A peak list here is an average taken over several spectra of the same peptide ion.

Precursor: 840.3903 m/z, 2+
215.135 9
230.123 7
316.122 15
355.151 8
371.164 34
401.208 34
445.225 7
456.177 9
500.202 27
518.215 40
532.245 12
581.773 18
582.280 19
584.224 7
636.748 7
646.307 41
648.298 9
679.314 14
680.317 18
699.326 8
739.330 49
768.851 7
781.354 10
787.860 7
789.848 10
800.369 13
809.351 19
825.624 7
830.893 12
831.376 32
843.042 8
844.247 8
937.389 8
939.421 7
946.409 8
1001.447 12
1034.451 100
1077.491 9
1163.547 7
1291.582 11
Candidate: TTWEKPEEFMPER
Assignment confidence: 0.99
Mods: none; Formula: C75H110N18O24S; Explained intensity: 71%; Cleavages seen: 9 of 12; From protein: Indolin-2-one monooxygenase (CYP71C2, Q43255); Residues the ladder does not order: P11-R13
Matched peaks:
316.122 → int WE
371.164 → b3-H2O
401.208 → y3
500.202 → b4-H2O
518.215 → b4
532.245 → y4
581.773 → y9++
582.280 → y9++ isotope
646.307 → b5
679.314 → y5
739.330 → y11++
781.354 → y12-NH3++
789.848 → y12++
831.376 → p-H2O++
937.389 → y7
1001.447 → b8
1034.451 → y8
1291.582 → y10

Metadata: Origin (species): Zea mays. Fragmented by CID.